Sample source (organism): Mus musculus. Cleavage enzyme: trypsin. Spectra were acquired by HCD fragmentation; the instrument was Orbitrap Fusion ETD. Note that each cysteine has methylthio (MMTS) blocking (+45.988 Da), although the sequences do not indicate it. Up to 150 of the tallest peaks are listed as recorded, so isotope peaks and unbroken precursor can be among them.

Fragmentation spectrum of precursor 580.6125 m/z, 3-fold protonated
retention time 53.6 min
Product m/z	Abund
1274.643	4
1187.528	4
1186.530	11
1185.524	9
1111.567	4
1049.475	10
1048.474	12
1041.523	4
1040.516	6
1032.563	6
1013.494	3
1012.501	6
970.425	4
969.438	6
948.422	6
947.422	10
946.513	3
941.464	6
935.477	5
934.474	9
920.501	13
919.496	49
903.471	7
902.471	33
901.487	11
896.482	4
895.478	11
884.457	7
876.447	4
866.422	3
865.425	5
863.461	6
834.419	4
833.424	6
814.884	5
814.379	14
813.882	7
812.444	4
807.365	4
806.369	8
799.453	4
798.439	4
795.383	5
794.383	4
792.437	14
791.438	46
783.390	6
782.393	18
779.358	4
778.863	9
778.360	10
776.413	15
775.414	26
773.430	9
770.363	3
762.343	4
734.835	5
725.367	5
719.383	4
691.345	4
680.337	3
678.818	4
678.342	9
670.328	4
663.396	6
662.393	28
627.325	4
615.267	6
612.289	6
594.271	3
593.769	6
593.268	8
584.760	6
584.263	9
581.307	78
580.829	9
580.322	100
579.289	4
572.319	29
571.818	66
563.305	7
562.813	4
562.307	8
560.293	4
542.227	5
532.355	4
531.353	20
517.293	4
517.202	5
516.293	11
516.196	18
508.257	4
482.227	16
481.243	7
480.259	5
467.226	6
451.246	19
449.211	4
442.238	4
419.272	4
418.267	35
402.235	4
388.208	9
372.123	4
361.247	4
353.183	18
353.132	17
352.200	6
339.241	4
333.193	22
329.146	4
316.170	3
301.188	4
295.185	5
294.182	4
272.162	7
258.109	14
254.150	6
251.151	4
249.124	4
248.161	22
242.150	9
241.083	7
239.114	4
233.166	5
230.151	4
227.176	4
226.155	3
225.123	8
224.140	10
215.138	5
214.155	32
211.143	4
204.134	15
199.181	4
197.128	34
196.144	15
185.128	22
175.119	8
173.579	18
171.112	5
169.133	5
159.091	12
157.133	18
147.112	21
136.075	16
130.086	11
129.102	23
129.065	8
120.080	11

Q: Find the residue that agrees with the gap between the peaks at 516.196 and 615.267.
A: A difference of 99.071 is observed; it matches valine (V), residue mass 99.068.

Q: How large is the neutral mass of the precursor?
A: The calculation (m/z − 1.00728) × 3 returns 1738.816 Da.

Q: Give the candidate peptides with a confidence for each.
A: IAAEGIHTGQFVYCGK
Confidence in the match: almost certain, 99%
Close rivals: -

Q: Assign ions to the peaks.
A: 147.112 is y1, 204.134 is y2, 353.132 is y3, 516.196 is y4, 615.267 is y5, 762.343 is y6, 947.422 is y8, 1048.474 is y9, 1185.524 is y10, 593.268 is y10^2+, 778.360 is y14^2+, 813.882 is y15^2+, 185.128 is b2, 442.238 is b5, 129.102 is y1-H2O, 130.086 is y1-NH3, 584.263 is y10-H2O^2+, 775.414 is b8-H2O, 388.208 is b8-H2O^2+, 481.243 is b10-NH3^2+, 157.133 is a2, 258.109 is internal AEG, 329.146 is internal AAEG, 352.200 is internal IHT, 120.080 is imm F, 136.075 is imm Y, 517.202 is y4 isotope, 584.760 is y10-H2O^2+ isotope, 593.769 is y10^2+ isotope, 594.271 is y10^2+ 2nd isotope, 776.413 is b8-H2O isotope, 778.863 is y14^2+ isotope, 779.358 is y14^2+ 2nd isotope, 814.379 is y15^2+ isotope, 814.884 is y15^2+ 2nd isotope, 948.422 is y8 isotope, 1049.475 is y9 isotope, 1186.530 is y10 isotope, 1187.528 is y10 2nd isotope

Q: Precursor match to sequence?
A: Using the theoretical m/z of 580.6130, one obtains an error of -0.8 ppm.

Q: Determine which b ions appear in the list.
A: b2 and b5.